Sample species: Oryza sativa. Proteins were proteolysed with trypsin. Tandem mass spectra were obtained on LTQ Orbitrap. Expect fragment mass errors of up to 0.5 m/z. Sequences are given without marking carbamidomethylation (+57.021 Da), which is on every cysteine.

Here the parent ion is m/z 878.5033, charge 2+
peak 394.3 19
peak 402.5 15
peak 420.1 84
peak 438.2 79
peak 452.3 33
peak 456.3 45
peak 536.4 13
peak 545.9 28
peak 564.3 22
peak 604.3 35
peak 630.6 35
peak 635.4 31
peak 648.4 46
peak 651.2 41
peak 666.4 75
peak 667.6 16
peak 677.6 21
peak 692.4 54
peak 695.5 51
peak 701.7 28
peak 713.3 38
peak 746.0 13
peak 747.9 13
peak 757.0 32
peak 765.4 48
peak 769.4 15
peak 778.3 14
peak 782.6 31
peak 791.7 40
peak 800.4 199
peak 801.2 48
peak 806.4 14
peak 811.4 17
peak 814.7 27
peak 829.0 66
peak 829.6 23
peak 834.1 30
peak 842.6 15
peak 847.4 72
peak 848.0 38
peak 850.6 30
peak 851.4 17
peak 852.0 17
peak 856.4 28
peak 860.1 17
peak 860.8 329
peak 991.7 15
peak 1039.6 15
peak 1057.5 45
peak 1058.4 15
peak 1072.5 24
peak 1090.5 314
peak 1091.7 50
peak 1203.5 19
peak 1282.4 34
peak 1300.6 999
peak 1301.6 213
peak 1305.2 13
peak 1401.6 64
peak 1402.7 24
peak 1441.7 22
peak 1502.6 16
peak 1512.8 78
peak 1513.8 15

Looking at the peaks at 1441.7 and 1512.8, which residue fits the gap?
Measured gap 71.1 versus residue mass 71.0: a match to alanine (A).

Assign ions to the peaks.
452.3 [y4] | 765.4 [y7 +VTI] | 1090.5 [y10 +PDL] | 1300.6 [y12 +PL] | 1401.6 [y13 +T] | 800.4 [y15++ +PT] | 829.0 [y16++ +G] | 456.3 [b5] | 1441.7 [b14] | 1512.8 [b15 +A] | 438.2 [b5-H2O] | 1091.7 [y10 iso1] | 1301.6 [y12 iso1] | 1402.7 [y13 iso1] | 1513.8 [b15 iso1]

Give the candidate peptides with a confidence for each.
VGPTTPLPDLVTIHAPK - 0.99

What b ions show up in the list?
b5, b14 and b15.

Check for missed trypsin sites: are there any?
No missed sites.